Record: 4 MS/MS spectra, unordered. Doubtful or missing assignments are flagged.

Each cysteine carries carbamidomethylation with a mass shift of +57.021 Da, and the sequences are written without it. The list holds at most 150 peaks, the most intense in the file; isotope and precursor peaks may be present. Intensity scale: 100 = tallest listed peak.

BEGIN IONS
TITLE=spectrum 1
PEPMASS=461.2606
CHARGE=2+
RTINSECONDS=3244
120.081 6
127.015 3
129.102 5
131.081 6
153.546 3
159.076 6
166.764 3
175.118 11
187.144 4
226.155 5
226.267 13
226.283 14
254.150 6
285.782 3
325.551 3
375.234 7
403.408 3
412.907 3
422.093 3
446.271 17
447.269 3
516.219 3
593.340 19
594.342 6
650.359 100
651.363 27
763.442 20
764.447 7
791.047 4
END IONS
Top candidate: SALQTVFR
Posterior probability: 35%
Precursor neutral mass: 920.507 Da
Annotated peaks:
y5 650.36
y5 isotope 651.36
y6 763.44
y1 175.12
y6 isotope 764.45
b2 159.08
F immonium 120.08
b3-H2O 254.15
a2 131.08

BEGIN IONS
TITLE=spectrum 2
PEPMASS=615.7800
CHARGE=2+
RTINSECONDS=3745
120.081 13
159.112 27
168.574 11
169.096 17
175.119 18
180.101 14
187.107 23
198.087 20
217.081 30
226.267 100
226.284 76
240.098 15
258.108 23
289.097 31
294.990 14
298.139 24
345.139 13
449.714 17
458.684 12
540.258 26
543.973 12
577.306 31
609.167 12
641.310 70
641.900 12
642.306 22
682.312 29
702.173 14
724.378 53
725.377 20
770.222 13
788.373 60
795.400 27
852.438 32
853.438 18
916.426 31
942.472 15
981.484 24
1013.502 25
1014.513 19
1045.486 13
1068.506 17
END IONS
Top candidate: GCAFLTYENR
Posterior probability: 80%
Precursor neutral mass: 1229.545 Da
Annotated peaks:
b3 289.10
y5 682.31
y6 795.40
y8 1013.50
y8 isotope 1014.51
y1 175.12
y7 942.47
F immonium 120.08

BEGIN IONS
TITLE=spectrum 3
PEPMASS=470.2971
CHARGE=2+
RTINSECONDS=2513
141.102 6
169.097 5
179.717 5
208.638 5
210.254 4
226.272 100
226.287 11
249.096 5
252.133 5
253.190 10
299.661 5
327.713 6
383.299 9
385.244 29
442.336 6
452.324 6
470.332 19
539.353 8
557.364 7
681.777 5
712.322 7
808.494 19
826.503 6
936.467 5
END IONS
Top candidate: unidentified
Precursor neutral mass: 938.580 Da

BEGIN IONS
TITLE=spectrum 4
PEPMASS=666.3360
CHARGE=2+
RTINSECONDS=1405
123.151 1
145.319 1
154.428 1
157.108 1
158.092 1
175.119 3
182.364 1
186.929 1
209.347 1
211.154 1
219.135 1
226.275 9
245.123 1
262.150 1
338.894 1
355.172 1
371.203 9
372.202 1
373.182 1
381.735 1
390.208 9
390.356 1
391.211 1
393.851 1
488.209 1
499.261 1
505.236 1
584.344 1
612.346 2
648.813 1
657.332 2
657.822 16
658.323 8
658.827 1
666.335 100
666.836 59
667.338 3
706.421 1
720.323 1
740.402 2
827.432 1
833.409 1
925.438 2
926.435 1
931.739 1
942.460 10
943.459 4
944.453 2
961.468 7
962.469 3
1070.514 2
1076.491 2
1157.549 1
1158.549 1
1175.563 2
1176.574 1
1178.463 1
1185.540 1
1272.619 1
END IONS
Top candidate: RLAEEQQSAGSR
Posterior probability: 60%
Precursor neutral mass: 1330.657 Da
Annotated peaks:
parent 2+ 666.34
parent 2+ isotope 666.84
parent-NH3 2+ 657.82
b8 942.46
y4 390.21
parent-NH3 2+ isotope 658.32
b8 isotope 943.46
parent 2+ 2nd isotope 667.34
y1 175.12
y11 1175.56
b8-NH3 925.44
parent-H2O 2+ 657.33
b10 1070.51
y2-NH3 245.12
b11 1157.55
y1-NH3 158.09
y1-H2O 157.11
y11 isotope 1176.57
y4 isotope 391.21
parent-NH3 2+ 2nd isotope 658.83
y4-NH3 373.18
b11 isotope 1158.55
b8-NH3 isotope 926.44
y2 262.15

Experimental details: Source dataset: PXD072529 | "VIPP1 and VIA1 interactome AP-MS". The study covers Synechocystis sp. PCC 6803 and Chlamydomonas reinhardtii. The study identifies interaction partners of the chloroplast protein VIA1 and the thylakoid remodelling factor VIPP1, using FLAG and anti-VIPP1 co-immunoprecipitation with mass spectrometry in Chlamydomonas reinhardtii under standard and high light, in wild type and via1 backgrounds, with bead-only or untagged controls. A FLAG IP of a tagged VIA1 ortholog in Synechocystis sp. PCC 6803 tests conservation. Digitonin lysis, anti-VIPP1 (Protein A Dynabeads) or anti-FLAG M2 immunoprecipitation, SDS-PAGE, in-gel reduction, alkylation and trypsin digestion; nano-LC C18 with Orbitrap Exploris 480 FAIMS DDA or Orbitrap Astral DIA. The sample: extract: co-immunoprecipitation eluate, in-gel trypsin digest. The peptides come from proteins digested with trypsin. Fragmentation by HCD.